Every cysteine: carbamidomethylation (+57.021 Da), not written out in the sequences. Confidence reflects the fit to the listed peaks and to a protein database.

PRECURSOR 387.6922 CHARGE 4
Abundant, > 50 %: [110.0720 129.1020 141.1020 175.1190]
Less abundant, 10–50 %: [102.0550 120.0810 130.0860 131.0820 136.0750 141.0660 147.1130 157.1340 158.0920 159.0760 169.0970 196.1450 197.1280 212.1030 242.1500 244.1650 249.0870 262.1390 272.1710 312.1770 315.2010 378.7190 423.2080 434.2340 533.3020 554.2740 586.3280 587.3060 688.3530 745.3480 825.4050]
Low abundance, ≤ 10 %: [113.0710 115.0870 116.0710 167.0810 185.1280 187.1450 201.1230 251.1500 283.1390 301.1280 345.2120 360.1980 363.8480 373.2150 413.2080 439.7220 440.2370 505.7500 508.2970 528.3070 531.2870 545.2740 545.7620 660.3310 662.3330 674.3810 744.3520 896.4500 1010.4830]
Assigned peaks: y1 +R (175.12), y2 +H (312.18), y3 +Q (440.24), y4 +F (587.31), y5 +T (688.35), y6 +H (825.41), y6 2+ (413.21), y7 +A (896.45), y8 +N (1010.48), y8 2+ (505.75), y9 2+ +P (554.27), b2 +AS (159.08), y1-NH3 (158.09), y3-NH3 (423.21), y7-H2O 2+ (439.72), y9-H2O 2+ (545.27), b2-H2O (141.07), b11-H2O 2+ (545.76), a2 (131.08), NPA internal (283.14), Imm-H (110.07), Imm-F (120.08)
Proposed sequence: ASNPAPNAHTFQHR
Estimated confidence: confident
Not ruled out: -
PTMs: none
Chemical formula: C66H98N24O20
Matched intensity: 40%
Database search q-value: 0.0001
Protein's organism: Neurospora crassa

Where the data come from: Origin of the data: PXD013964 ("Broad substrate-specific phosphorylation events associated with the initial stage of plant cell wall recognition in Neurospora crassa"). The sample originates from Neurospora crassa. Conditions of this sample: strain: FGSC 2489; genotype: wild type; medium: Vogel's salts, pre-grown on 2% sucrose; treatment: glucomannodextrins; dose: 2 mM; time: 2 minute. Protease: trypsin. Note that the instrument was Q Exactive.